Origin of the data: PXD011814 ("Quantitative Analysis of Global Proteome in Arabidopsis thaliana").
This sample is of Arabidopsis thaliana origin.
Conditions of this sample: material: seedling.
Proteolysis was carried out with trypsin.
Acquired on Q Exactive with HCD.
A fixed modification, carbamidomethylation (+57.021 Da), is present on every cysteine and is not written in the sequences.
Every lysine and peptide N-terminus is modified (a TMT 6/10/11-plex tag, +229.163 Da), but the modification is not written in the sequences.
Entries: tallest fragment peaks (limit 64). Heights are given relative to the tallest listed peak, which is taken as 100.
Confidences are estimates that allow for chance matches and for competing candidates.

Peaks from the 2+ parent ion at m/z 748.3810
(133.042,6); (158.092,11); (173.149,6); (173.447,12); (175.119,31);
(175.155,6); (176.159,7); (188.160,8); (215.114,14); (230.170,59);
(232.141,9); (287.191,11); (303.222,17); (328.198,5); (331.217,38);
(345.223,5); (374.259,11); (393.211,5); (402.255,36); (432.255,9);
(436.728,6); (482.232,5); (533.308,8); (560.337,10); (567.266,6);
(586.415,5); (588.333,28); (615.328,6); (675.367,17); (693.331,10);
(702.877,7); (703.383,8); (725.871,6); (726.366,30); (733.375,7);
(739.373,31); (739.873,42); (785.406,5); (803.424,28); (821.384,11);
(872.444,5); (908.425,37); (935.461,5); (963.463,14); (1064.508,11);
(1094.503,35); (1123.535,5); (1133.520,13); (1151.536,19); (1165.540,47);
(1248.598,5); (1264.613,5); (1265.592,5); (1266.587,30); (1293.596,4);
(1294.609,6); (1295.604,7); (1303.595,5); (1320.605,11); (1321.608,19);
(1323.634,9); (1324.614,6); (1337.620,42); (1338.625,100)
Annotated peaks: y1 at 175.119, y2 at 232.141, y3 at 345.223, y4 at 432.255, y5 at 533.308, y6 at 693.331, y7 at 821.384, y8 at 908.425, y9 at 1094.503, y10 at 1165.540, b1 at 331.217, b2 at 402.255, b3 at 588.333, b4 at 675.367, b5 at 803.424, b6 at 963.463, b7 at 1064.508, b8 at 1151.536, b9 at 1264.613, y1-NH3 at 158.092, y2-NH3 at 215.114, y3-NH3 at 328.198, b5-H2O at 785.406, b8-H2O at 1133.520, a1 at 303.222, a2 at 374.259, a3 at 560.337, a6 at 935.461, a8 at 1123.535, precursor-H2O 2+ at 739.373, precursor-NH3 2+ at 739.873, immonium C(cam) at 133.042, cleaved tag at 230.170
Best match: TAWSQCTSIGR
Probability: 0.99
Competing matches: none in contention
Molecular formula: C60[13C]4H103N18[15N]O20S | Calculated mass: 1494.7452 Da | Cleavages seen: 10 of 10